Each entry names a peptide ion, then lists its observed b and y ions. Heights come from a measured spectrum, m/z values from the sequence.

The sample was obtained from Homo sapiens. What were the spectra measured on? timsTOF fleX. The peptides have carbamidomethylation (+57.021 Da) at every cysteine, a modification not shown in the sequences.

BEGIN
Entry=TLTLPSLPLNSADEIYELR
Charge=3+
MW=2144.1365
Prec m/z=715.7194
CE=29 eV
Peak	Ion m/z	Relative intensity	label
1	316.187	53	b3
2	429.271	71	b4
3	580.309	100	y4
4	693.393	47	y5
5	710.359	34	y12(2+)
6	726.440	43	b7
7	822.436	34	y6
8	823.492	46	b8
9	858.944	49	y15(2+)
10	936.576	33	b9
11	937.463	39	y7
12	1008.500	12	y8
END

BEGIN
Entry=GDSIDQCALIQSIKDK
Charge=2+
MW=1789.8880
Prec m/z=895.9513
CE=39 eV
Peak	Ion m/z	Relative intensity	label
1	390.235	90	y3
2	503.319	96	y4
3	590.351	26	y5
4	718.409	100	y6
5	776.288	56	b7
6	831.493	31	y7
7	847.325	44	b8
8	944.578	75	y8
9	960.409	50	b9
10	1015.615	51	y9
11	1175.645	50	y10
12	1303.704	99	y11
END

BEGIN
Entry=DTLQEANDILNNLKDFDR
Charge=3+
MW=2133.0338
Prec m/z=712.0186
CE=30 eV
Peak	Ion m/z	Relative intensity	label
1	458.225	48	b4
2	552.241	48	y4
3	567.799	81	y9(2+)
4	587.267	25	b5
5	624.341	10	y10(2+)
6	658.304	27	b6
7	680.336	9	y5
8	681.854	36	y11(2+)
9	738.876	29	y12(2+)
10	774.394	100	y13(2+)
11	793.420	10	y6
12	838.916	75	y14(2+)
13	849.421	19	b15(2+)
14	902.945	78	y15(2+)
15	959.487	12	y16(2+)
16	1021.506	34	y8
17	1134.590	45	y9
END

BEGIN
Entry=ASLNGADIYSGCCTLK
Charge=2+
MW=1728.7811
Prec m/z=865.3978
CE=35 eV
Peak	Ion m/z	Relative intensity	label
1	272.160	52	b3
2	361.245	87	y3
3	386.203	78	b4
4	443.225	24	b5
5	514.262	25	b6
6	521.275	70	y4
7	629.289	51	b7
8	681.306	72	y5
9	738.327	63	y6
10	742.373	63	b8
11	825.359	100	y7
12	905.436	42	b9
13	988.423	75	y8
14	992.468	43	b10
15	1101.507	42	y9
16	1209.521	24	b12
17	1216.534	47	y10
18	1287.571	27	y11
19	1344.592	52	y12
20	1369.551	70	b13
21	1458.635	29	y13
END

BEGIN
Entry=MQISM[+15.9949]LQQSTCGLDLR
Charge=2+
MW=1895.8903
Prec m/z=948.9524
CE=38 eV
Peak	Ion m/z	Relative intensity	label
1	403.230	69	y3
2	460.222	14	b4
3	516.314	48	y4
4	607.258	25	b5
5	720.342	16	b6
6	733.366	55	y6
7	848.400	16	b7
8	921.446	100	y8
9	976.459	48	b8
10	1049.504	49	y9
11	1164.539	14	b10
12	1177.563	63	y10
END

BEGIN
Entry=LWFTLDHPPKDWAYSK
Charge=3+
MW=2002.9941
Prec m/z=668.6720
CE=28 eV
Peak	Ion m/z	Relative intensity	label
1	654.325	46	y5
2	728.865	67	y12(2+)
3	768.885	44	b12(2+)
4	779.388	84	y13(2+)
5	852.923	100	y14(2+)
6	945.962	67	y15(2+)
7	994.499	29	y8
8	1091.552	19	y9
END

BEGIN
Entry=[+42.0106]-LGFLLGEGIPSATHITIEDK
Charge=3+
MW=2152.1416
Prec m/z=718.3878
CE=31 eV
Peak	Ion m/z	Relative intensity	label
1	557.791	57	y10(2+)
2	691.370	52	y13(2+)
3	718.383	100	b14(2+)
4	784.402	49	y15(2+)
5	829.445	83	b8
6	840.944	23	y16(2+)
7	897.486	74	y17(2+)
8	1027.542	46	y9
9	1114.574	38	y10
END

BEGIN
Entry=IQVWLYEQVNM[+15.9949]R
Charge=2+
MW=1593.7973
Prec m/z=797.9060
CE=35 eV
Peak	Ion m/z	Relative intensity	label
1	341.218	67	b3
2	436.197	90	y3
3	527.298	100	b4
4	640.382	90	b5
5	663.324	75	y5
6	792.367	13	y6
7	803.445	61	b6
8	932.488	58	b7
9	955.430	15	y7
10	1060.546	34	b8
11	1068.514	45	y8
12	1159.615	30	b9
13	1254.594	73	y9
END

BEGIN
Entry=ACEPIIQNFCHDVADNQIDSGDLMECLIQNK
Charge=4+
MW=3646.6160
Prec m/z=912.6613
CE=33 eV
Peak	Ion m/z	Relative intensity	label
1	261.156	67	y2
2	361.118	19	b3
3	389.214	61	y3
4	502.298	42	y4
5	571.254	35	b5
6	574.794	90	y9(2+)
7	615.382	40	y5
8	684.339	35	b6
9	775.413	34	y6
10	882.419	42	y15(2+)
11	885.882	100	b15(2+)
12	904.456	35	y7
13	996.954	85	y17(2+)
14	1006.933	45	b17(2+)
15	1035.496	48	y8
16	1063.475	58	b18(2+)
17	1120.989	63	b19(2+)
18	1148.580	35	y9
19	1193.015	12	b21(2+)
20	1250.529	42	b22(2+)
21	1320.629	19	y11
22	1372.591	36	b24(2+)
23	1407.661	8	y12
24	1437.112	8	b25(2+)
25	1573.670	50	b27(2+)
END

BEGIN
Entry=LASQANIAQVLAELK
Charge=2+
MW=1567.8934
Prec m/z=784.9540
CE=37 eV
Peak	Ion m/z	Relative intensity	label
1	272.160	26	b3
2	389.239	55	y3
3	400.219	24	b4
4	460.277	36	y4
5	471.256	34	b5
6	573.361	51	y5
7	585.299	34	b6
8	672.429	35	y6
9	698.383	40	b7
10	769.420	38	b8
11	800.488	34	y7
12	871.525	100	y8
13	984.609	54	y9
14	996.547	37	b10
15	1098.652	45	y10
16	1109.631	32	b11
17	1169.689	50	y11
18	1180.668	29	b12
19	1384.779	19	y13
END

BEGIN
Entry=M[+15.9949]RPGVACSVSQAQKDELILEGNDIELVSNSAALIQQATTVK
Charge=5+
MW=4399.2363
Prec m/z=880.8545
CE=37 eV
Peak	Ion m/z	Relative intensity	label
1	438.197	63	b8(2+)
2	501.303	100	y9(2+)
3	531.247	71	b10(2+)
4	536.822	58	y10(2+)
5	595.276	76	b11(2+)
6	716.394	52	y14(2+)
7	775.431	25	y7
8	816.385	35	b15(2+)
9	880.906	54	b16(2+)
10	886.991	27	y17(2+)
11	888.515	55	y8
12	937.448	37	b17(2+)
13	993.990	77	b18(2+)
14	1001.599	19	y9
15	1072.636	22	y10
16	1086.579	43	y21(2+)
17	1115.054	73	b20(2+)
18	1143.673	20	y11
19	1207.642	9	y23(2+)
20	1230.705	49	y12
21	1388.641	28	b13
22	1485.239	71	b27(2+)
END

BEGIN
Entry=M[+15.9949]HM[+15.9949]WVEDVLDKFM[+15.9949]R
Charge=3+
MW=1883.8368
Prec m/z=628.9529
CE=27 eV
Peak	Ion m/z	Relative intensity	label
1	413.218	100	y6(2+)
2	618.216	87	b4
3	712.345	85	y5
4	825.429	42	y6
5	961.354	35	b7
6	1039.524	48	y8
7	1453.714	15	y11
END

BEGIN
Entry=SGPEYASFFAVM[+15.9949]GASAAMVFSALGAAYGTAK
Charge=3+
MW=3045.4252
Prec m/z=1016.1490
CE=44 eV
Peak	Ion m/z	Relative intensity	label
1	605.257	72	b6
2	610.320	13	y6
3	681.357	42	y7
4	692.289	100	b7
5	738.378	100	y8
6	851.462	39	y9
7	995.492	28	y21(2+)
8	1009.531	36	y11
9	1156.531	16	b11
10	1156.600	30	y12
END

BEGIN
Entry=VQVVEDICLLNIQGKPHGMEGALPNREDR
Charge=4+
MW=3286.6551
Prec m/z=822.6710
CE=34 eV
Peak	Ion m/z	Relative intensity	label
1	426.271	88	b4
2	555.314	98	b5
3	670.341	33	b6
4	672.820	100	y12(2+)
5	783.425	22	b7
6	786.385	68	y6
7	882.434	95	y16(2+)
8	1003.005	88	y18(2+)
9	1027.528	11	y9
10	1060.027	68	y19(2+)
11	1066.553	27	b19(2+)
12	1116.569	44	y20(2+)
13	1169.623	11	b10
14	1173.111	44	y21(2+)
15	1253.126	55	y22(2+)
16	1431.703	40	y25(2+)
END